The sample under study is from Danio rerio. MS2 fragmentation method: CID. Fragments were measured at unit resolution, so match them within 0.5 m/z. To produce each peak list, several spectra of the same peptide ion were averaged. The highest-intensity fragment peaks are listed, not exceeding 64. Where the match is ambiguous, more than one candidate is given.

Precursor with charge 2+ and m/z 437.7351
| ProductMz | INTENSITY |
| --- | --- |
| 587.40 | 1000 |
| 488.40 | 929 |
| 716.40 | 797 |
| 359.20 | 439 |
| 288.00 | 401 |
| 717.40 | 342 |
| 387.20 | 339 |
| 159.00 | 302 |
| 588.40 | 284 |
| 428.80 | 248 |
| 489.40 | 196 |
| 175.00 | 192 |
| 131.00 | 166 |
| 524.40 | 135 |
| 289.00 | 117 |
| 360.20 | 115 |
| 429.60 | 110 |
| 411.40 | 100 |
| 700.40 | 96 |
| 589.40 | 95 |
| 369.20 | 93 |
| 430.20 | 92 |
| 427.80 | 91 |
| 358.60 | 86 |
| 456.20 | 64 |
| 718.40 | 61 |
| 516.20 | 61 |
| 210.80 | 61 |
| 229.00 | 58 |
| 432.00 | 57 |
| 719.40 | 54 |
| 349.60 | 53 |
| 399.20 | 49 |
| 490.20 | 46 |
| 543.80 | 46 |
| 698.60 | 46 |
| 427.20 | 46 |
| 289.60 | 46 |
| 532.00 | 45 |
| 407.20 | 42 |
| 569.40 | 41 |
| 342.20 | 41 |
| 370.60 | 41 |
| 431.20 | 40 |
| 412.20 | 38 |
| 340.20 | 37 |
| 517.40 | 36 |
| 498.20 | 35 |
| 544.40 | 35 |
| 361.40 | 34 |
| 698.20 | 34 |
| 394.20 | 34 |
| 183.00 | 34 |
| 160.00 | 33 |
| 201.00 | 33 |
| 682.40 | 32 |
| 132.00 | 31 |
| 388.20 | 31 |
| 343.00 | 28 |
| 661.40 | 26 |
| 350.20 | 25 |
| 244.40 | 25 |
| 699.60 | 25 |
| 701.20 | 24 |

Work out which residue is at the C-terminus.
Arginine, symbol R.

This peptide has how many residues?
The peptide is 8 residues long.

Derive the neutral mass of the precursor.
Evaluating 2 × (m/z − 1.00728) gives 873.456 Da.

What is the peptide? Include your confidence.
SAEVEALR - 99%

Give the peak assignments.
175.00 y(1), 359.20 y(3), 488.40 y(4), 587.40 y(5), 716.40 y(6), 358.60 y(6)^2+, 159.00 b(2), 387.20 b(4), 516.20 b(5), 700.40 b(7), 342.20 y(3)-NH3, 369.20 b(4)-H2O, 498.20 b(5)-H2O, 682.40 b(7)-H2O, 131.00 a(2), 288.00 b(3) or y(2), 428.80 precursor-H2O^2+, 360.20 y(3) isotope, 388.20 b(4) isotope, 489.40 y(4) isotope, 588.40 y(5) isotope, 717.40 y(6) isotope

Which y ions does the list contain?
y1, y3, y4, y5 and y6.

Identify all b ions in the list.
b2, b4, b5 and b7.

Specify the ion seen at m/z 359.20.
mz=359.20; ion=y(3); description=the last 3 residues (ALR), charge 1+